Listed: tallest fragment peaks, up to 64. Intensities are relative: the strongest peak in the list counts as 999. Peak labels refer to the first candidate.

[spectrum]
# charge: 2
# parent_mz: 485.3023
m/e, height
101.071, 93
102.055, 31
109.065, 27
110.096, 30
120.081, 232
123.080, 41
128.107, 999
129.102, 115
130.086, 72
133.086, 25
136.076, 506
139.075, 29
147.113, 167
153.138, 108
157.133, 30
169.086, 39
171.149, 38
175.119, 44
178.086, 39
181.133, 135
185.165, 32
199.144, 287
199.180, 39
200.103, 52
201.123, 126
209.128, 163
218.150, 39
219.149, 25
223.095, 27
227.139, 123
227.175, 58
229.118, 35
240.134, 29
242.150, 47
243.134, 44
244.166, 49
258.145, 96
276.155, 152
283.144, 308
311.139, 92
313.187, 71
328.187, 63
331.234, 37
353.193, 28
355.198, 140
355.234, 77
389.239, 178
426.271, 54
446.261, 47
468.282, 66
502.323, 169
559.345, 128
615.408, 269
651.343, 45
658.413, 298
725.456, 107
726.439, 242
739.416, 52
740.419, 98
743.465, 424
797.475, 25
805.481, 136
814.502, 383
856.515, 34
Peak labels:
101.071: imm Q
102.055: imm E
128.107: a1
129.102: y1-18
130.086: y1-17
147.113: y1
199.144: a2
199.180: internal-LL-28
200.103: internal-AQ
209.128: b2-18
227.139: b2
227.175: internal-LL
242.150: internal-QL
243.134: internal-IE
258.145: y2-18
276.155: y2
313.187: internal-AQL
355.198: b3
355.234: internal-QLL
389.239: y3
426.271: internal-AQLL
468.282: b4
502.323: y4
615.408: y5
725.456: y6-18
726.439: y6-17
743.465: y6
797.475: y7-17
805.481: b7-18
814.502: y7
Call: [+42.0106]-LAQLLIEK (0.80)
Observed mass: 968.590 Da

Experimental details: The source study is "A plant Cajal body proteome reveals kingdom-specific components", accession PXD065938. The specimen is from Nicotiana benthamiana. The protease used was trypsin. Fragments with a clear isotope pattern were recalculated as singly charged ions.